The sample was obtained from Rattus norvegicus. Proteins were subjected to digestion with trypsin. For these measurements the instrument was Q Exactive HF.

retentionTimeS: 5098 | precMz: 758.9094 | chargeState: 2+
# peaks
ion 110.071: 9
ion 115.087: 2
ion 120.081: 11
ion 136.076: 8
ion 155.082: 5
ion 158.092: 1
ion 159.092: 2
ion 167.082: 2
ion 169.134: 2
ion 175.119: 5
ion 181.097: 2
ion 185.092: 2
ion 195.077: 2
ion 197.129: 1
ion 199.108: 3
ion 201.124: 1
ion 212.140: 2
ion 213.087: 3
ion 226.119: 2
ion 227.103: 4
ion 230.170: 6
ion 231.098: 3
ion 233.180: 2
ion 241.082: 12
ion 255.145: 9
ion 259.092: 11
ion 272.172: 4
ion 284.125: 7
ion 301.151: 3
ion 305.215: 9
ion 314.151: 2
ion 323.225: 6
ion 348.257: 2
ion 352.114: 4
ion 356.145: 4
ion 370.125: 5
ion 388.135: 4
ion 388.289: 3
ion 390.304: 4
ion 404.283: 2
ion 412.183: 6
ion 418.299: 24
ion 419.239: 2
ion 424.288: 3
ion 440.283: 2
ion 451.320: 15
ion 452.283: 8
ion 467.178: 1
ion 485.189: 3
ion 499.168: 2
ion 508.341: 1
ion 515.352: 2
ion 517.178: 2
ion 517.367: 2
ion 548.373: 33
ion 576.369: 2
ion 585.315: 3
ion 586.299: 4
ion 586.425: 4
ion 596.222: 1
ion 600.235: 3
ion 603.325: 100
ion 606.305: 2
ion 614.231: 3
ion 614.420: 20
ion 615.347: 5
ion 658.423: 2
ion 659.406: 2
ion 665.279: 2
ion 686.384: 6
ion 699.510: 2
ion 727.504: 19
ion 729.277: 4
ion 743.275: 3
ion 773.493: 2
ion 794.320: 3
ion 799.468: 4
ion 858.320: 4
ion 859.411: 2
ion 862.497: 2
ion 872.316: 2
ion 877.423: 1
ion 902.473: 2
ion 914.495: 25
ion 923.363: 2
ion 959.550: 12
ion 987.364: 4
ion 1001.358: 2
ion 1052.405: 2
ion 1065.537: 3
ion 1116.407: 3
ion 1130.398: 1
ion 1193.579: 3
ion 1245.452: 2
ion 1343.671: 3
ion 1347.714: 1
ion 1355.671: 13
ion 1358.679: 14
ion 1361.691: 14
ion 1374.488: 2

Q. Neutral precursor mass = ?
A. 1515.804 Da. Working: subtract the proton mass 1.00728 from the m/z, then multiply by 2.

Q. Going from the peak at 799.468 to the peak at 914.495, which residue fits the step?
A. Taking the difference yields 115.027, in agreement with aspartate (D), residue mass 115.027.

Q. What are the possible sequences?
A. [TMTpro]-FYALDPSFPR
Estimated confidence: firm

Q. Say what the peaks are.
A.
imm F: 120.081
imm Y: 136.076
y1-NH3: 158.092
y1: 175.119
y2-NH3: 255.145
y2: 272.172
tag ion: 305.215
y3: 419.239
a1: 424.288
b1: 452.283
y5-H2O: 585.315
y5-NH3: 586.299
y5: 603.325
b2: 615.347
b3: 686.384
b4: 799.468
y8: 902.473
b5: 914.495
y9: 1065.537

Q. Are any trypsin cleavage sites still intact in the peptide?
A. No missed cleavages.